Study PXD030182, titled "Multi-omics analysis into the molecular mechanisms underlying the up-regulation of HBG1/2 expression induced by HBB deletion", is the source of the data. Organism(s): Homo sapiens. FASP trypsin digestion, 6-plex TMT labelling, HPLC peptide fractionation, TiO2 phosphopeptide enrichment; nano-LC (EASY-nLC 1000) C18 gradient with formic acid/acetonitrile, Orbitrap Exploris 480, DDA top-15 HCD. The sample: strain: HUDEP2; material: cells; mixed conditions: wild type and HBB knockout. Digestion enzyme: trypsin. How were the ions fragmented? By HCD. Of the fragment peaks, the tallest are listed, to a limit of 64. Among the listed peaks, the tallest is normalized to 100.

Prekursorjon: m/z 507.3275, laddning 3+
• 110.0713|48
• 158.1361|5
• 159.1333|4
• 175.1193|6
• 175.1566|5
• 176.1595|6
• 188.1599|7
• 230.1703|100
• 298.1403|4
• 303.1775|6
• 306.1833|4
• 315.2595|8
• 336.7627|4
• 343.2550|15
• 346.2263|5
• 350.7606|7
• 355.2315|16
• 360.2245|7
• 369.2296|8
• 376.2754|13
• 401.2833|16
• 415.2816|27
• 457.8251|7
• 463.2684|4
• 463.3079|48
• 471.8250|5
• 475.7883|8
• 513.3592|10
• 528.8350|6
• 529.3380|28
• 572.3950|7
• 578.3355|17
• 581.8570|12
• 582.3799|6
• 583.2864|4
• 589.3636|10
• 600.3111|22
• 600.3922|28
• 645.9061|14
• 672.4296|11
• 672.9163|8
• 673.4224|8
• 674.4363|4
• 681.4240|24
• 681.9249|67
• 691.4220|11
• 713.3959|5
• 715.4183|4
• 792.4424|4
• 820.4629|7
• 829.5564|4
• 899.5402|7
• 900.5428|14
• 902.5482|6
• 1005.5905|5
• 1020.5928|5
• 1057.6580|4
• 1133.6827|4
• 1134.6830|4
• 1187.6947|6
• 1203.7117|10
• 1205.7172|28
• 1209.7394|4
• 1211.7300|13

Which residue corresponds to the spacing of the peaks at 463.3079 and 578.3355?
Gap: 115.0276 | Match: aspartate (D) | Residue mass: 115.0269

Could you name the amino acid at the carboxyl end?
Residue: lysine (K).

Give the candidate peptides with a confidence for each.
[TMT6plex]-LK[TMT6plex]EIDSK[TMT6plex] (confidence 99%)

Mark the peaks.
376.2754 [y1], 463.3079 [y2], 578.3355 [y3], 691.4220 [y4], 820.4629 [y5], 589.3636 [y6++], 343.2550 [b1], 350.7606 [b2++], 829.5564 [b3], 415.2816 [b3++], 471.8250 [b4++], 1057.6580 [b5], 529.3380 [b5++], 315.2595 [a1], 582.3799 [internal K[TMT6plex]EI-H2O], 600.3922 [internal K[TMT6plex]EI], 715.4183 [internal K[TMT6plex]EID], 230.1703 [cleaved tag]

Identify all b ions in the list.
b1, b2, b3, b4 and b5.

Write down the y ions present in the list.
y1, y2, y3, y4, y5 and y6.

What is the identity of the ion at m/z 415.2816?
m/z 415.2816: b3++, the first 3 residues (LKE), charge 2+.

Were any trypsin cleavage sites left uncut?
Total missed: 1 (after K2).